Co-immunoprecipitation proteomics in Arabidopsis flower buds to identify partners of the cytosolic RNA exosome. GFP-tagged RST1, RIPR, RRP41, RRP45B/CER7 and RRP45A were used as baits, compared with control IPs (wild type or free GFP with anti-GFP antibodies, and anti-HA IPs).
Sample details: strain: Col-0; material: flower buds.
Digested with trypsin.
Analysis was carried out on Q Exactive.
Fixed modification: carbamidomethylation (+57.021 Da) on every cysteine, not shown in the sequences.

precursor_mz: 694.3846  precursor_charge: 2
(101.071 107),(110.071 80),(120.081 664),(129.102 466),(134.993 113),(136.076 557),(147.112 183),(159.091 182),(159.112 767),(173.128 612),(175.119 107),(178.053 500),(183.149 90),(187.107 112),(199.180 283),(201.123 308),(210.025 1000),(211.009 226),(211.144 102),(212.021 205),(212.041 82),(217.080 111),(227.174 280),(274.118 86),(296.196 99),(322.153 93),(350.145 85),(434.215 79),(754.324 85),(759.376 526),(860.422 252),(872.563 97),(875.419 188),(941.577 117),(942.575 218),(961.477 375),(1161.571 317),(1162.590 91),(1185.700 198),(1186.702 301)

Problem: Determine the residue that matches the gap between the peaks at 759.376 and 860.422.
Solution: The observed gap, 101.046, agrees with the residue mass of threonine (T), 101.048.

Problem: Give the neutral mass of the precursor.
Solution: Subtract 1.00728 from the m/z and multiply the result by 2: 1386.755 Da.

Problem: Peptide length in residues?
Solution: It has 12 residues.

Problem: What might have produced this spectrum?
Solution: ILSLTTPLDVCR
Probability correct: 99%

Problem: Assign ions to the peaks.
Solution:
175.12,y1
434.22,y3
759.38,y6
860.42,y7
961.48,y8
1161.57,y10
227.17,b2
296.20,b3-H2O
199.18,a2

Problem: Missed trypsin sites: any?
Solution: Count: 0.

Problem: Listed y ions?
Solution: y1, y3, y6, y7, y8 and y10.

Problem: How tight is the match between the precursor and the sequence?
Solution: The calculated value is m/z 694.3843, and the resulting error is +0.4 ppm.

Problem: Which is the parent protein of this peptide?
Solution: F-box protein PP2-B11 (PP2B11, Q949S5), residues 12 to 23 (other genes whose proteins hold it: 1).